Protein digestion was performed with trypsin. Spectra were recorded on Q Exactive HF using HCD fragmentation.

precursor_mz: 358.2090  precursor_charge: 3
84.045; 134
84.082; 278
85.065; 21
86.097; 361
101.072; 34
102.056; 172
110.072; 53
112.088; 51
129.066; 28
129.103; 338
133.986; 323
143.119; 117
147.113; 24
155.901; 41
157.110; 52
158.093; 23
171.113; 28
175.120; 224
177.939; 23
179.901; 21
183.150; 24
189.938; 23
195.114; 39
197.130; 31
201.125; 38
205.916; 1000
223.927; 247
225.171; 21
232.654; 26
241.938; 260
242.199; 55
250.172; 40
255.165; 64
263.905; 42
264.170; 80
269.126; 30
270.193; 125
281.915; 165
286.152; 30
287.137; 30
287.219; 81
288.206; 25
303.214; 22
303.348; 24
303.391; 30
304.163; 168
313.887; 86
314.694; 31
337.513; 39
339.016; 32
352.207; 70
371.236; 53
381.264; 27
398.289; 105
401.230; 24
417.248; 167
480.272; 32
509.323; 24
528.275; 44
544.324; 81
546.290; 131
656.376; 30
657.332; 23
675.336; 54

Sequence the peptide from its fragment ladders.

The precursor has m/z 358.2090 and charge 3+, which gives a neutral mass of 1071.605 Da.

Reading from the C-terminal end, the y series starts at water plus a proton (19.018):
y1 175.120: +156.102 = R
y2 304.163: +129.043 = E
y3 417.248: +113.085 = L/I
y4 546.290: +129.042 = E
y5 675.336: +129.046 = E
Step from the last y ion to MH+: 397.28 = residues left unassigned

b fragments, read from the N-terminus, starting with one proton (1.007):
b2 270.193: +269.186 = a gap (could be L/I + R, in either order)
b3 398.289: +128.096 = K
b5 656.376: +258.087 = a mass that would fit E + E
From the final b ion to the whole peptide (MH+ minus water): 398.23 = residues left unassigned

Together the steps give [gap 269.186]KEELER, with each open stretch written as its mass. L stands for leucine or isoleucine, which have the same mass.

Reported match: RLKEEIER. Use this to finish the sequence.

269.186 = RL (calculated 269.185)
The peptide's calculated mass is 1071.604 Da.

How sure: 99%
Peak labels: 84.045: imm E-18, 84.082: imm K-17, 86.097: imm L/I, 102.056: imm E, 112.088: imm R-17, 157.110: y1-18, 158.093: y1-17, 175.120: y1, 242.199: a2, 255.165: b4-18^2, 264.170: b4^2, 270.193: b2, 286.152: y2-18, 287.137: y2-17, 304.163: y2, 352.207: precursor-18^3, 381.264: b3-17, 398.289: b3, 417.248: y3, 509.323: b4-18, 528.275: y4-18, 546.290: y4, 656.376: b5, 675.336: y5